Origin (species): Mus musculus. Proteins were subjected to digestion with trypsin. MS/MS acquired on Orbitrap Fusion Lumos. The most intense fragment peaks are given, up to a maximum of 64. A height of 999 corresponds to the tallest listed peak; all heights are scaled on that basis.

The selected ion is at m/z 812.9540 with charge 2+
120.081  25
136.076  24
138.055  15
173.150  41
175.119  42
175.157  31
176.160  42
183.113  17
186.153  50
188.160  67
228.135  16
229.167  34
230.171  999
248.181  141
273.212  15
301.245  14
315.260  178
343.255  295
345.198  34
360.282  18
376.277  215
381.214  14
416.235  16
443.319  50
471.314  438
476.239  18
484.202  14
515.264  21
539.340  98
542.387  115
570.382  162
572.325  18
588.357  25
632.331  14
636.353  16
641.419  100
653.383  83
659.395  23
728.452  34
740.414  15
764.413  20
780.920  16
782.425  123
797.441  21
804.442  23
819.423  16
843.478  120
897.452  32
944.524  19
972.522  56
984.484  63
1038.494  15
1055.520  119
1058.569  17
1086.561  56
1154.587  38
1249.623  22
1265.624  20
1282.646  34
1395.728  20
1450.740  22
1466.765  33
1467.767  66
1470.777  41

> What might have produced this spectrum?
[+229.1629]-LQVASDENYK[+229.1629], 0.99

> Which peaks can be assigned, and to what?
m/z 376.277: y(1)+
m/z 539.340: y(2)+
m/z 653.383: y(3)+
m/z 782.425: y(4)+
m/z 897.452: y(5)+
m/z 984.484: y(6)+
m/z 1055.520: y(7)+
m/z 1154.587: y(8)+
m/z 1282.646: y(9)+
m/z 343.255: b(1)+
m/z 471.314: b(2)+
m/z 570.382: b(3)+
m/z 641.419: b(4)+
m/z 728.452: b(5)+
m/z 843.478: b(6)+
m/z 972.522: b(7)+
m/z 1086.561: b(8)+
m/z 1249.623: b(9)+
m/z 636.353: y(3)-NH3+
m/z 764.413: y(4)-H2O+
m/z 1038.494: y(7)-NH3+
m/z 1265.624: y(9)-NH3+
m/z 315.260: a(1)+
m/z 443.319: a(2)+
m/z 542.387: a(3)+
m/z 944.524: a(7)+
m/z 1058.569: a(8)+
m/z 804.442: precursor-NH3++
m/z 228.135: internal-QV
m/z 136.076: Imm-Y
m/z 230.171: whole tag

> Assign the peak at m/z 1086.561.
The signal at m/z 1086.561 corresponds to b(8)+, namely the first 8 residues (LQVASDEN), charge 1+.

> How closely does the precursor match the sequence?
That is an error of +3.7 ppm, since the calculated m/z is 812.9510.

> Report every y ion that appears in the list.
y1, y2, y3, y4, y5, y6, y7, y8 and y9.